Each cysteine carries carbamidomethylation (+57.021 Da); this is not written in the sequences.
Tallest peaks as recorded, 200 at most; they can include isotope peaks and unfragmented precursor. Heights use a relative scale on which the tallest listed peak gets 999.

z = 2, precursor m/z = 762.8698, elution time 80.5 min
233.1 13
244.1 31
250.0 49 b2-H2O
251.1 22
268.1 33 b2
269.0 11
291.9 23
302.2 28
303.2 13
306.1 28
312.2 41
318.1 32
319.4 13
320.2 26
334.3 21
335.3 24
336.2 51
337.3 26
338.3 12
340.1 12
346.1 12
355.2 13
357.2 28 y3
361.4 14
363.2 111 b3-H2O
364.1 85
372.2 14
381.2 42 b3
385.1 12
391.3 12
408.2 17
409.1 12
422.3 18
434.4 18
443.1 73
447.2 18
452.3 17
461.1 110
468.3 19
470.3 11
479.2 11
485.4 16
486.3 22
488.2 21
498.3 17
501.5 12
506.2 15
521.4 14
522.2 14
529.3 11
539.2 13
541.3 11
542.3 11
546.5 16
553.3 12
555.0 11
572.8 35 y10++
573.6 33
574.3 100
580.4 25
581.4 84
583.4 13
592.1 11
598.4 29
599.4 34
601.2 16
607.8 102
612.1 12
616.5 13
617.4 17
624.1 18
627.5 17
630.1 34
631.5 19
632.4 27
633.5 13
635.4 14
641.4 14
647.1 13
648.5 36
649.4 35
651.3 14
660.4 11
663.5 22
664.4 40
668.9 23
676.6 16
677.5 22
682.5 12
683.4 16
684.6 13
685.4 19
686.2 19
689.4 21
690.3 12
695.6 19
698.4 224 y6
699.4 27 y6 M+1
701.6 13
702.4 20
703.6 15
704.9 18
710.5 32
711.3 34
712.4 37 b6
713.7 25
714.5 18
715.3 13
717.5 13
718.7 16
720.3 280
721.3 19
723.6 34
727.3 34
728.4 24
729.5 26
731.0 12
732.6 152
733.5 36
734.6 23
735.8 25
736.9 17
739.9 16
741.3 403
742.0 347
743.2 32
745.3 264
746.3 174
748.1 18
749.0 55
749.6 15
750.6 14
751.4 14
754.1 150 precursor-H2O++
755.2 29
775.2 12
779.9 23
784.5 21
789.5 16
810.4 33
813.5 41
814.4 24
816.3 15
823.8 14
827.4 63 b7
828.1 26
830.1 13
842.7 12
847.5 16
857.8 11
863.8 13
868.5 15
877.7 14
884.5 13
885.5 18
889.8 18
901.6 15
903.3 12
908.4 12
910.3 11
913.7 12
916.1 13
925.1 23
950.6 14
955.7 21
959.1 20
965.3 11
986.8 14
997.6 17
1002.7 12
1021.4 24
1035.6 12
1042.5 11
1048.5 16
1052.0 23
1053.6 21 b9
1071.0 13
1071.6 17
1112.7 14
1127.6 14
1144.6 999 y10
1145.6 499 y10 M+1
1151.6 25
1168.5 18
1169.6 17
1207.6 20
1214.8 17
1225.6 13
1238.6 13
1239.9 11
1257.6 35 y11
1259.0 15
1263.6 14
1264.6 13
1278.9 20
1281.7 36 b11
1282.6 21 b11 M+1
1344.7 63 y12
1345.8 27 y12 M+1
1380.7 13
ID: [Carbamyl]-HSIPYADPEDLPK
Estimated probability: 0.85
Modified residues: carbamylation on the N-terminus
Theoretical neutral mass: 1523.7256 Da
Error: -0.4 ppm
Explained intensity: 32%
Cleavages seen: 8 of 12
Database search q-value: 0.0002
Protein's organism: Bacillus subtilis
Observed mass: 1523.725 Da
Residues whose order the peaks leave open: P4-A6, P8-E9, P12-K13

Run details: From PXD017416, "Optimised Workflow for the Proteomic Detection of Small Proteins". Organism: Bacillus subtilis subsp. subtilis str. 168. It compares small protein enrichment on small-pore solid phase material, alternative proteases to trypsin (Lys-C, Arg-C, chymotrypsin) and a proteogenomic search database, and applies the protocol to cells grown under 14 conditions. Experimental condition: strain: 168 trp+; material: cells; extract: Lys-C digest; method: LTQ Orbitrap Elite, CID. The peptides result from digestion with trypsin. The fragmentation method was CID. Fragments were measured at unit resolution, so match them within 0.5 m/z.